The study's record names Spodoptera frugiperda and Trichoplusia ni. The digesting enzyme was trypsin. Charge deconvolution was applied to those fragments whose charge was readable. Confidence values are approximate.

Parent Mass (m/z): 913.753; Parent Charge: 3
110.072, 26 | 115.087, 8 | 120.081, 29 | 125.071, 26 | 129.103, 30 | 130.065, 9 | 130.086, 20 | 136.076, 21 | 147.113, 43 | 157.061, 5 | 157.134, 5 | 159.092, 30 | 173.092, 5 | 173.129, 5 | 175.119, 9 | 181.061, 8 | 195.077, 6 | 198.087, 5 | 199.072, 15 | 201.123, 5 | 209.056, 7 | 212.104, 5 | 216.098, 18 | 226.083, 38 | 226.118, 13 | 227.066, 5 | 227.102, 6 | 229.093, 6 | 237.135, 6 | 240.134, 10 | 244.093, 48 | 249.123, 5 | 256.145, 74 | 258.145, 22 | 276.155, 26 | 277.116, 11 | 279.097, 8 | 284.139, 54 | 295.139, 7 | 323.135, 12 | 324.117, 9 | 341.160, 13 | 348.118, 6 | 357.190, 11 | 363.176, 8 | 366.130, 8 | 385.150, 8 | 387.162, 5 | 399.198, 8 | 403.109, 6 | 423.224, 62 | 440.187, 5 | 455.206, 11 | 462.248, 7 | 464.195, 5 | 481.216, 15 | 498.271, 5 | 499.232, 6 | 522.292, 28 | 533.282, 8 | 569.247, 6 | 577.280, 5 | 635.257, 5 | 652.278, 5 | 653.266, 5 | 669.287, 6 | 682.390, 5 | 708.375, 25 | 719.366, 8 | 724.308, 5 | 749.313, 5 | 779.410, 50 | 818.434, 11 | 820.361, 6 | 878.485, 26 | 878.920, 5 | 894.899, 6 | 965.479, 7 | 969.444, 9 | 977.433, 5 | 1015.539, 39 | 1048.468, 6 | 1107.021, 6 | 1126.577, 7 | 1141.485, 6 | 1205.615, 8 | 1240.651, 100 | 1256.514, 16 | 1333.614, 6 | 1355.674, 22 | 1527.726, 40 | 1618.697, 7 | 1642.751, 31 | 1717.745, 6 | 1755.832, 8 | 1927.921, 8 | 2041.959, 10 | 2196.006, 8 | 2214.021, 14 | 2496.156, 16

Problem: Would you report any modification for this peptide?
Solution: No modifications to list.

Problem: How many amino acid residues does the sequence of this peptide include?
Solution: Number of residues: 24.

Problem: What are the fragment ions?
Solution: 110.07 imm(H), 120.08 imm(F), 129.10 y1-H2O, 130.09 y1-NH3, 147.11 y1, 159.09 imm(W), 173.09 int. TA, 212.10 int. NP, 216.10 a2, 226.08 b2-H2O, 226.12 int. PQ, 227.07 b2-NH3, 229.09 int. NN, 237.14 int. HV, 244.09 b2, 249.12 int. FE-CO, 256.15 int. PW-CO, 258.15 y2-H2O, 276.16 y2, 277.12 int. FE, 284.14 int. PW, 323.14 b3-H2O, 324.12 b3-NH3, 341.16 int. PWG, 357.19 int. VAW, 363.18 int. PQH, 387.16 int. GNNT, 403.11 int. DGDD, 423.22 y3, 455.21 int. NPWG, 462.25 int. PQHV, 522.29 y4, 533.28 int. PQHVA, 569.25 int. PWGNN, 708.38 y5, 719.37 int. PQHVAW, 779.41 y6, 878.49 y7, 1015.54 y8, 1107.02 y20 2+, 1126.58 y9-NH3, 1240.65 y10, 1355.67 y11, 1527.73 y13, 1642.75 y14, 1755.83 y15, 1927.92 y17, 2041.96 y18, 2196.01 y20-NH3, 2496.16 y22

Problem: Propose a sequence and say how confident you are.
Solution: ENPWGNNTALDGDDPQHVAWVFEK [very high]